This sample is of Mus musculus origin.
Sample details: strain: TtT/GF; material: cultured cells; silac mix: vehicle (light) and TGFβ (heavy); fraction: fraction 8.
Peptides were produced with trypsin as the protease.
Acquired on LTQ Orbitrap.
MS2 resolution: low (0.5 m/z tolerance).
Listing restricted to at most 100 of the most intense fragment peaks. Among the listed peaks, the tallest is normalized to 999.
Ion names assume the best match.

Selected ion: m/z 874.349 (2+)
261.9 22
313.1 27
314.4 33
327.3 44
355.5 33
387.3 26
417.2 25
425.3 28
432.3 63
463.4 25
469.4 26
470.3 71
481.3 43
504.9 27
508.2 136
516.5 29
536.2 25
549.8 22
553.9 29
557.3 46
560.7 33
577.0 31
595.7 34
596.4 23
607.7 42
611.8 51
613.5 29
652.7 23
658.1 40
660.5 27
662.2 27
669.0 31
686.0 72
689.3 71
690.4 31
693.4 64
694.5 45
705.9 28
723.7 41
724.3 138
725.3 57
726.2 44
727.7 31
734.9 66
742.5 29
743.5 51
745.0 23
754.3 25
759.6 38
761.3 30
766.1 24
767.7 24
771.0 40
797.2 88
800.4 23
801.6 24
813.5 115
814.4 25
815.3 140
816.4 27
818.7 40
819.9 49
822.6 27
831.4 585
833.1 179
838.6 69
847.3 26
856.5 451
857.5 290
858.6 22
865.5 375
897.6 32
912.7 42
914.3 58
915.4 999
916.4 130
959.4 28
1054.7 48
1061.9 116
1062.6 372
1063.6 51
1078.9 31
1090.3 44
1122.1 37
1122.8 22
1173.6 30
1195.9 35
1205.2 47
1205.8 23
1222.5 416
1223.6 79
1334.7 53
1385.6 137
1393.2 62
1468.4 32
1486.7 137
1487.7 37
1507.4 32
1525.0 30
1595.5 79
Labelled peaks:
ion	m/z
y4	470.3
y5 +S	557.3
y8 +PC[Carbamidomethyl]T	915.4
y9 +F	1062.6
y10 +C[Carbamidomethyl]	1222.5
y11 +Y	1385.6
y12 +T	1486.7
b6	833.1
b8 +PC[Carbamidomethyl]	1090.3
b13	1595.5
y7-H2O	800.4
b4-H2O	508.2
b6-H2O	815.3
b9-H2O	1173.6
precursor-H2O++	865.5
b6-H2O iso1	816.4
y8 iso1	916.4
y9 iso1	1063.6
y10 iso1	1223.6
y12 iso1	1487.7
Assignment: C[Carbamidomethyl]TTYC[Carbamidomethyl]FPC[Carbamidomethyl]TSDMAK[Label:13C(6)] 99%
Elemental formula: C65[13C]6H108N18O25S4
Share of listed intensity explained: 44%
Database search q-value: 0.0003
Protein match: SEC24 homolog D, COPII coat complex component (Sec24d, Q6NXL1)
Stretches of unproven order: C1-T2, P7-C8, D11-A13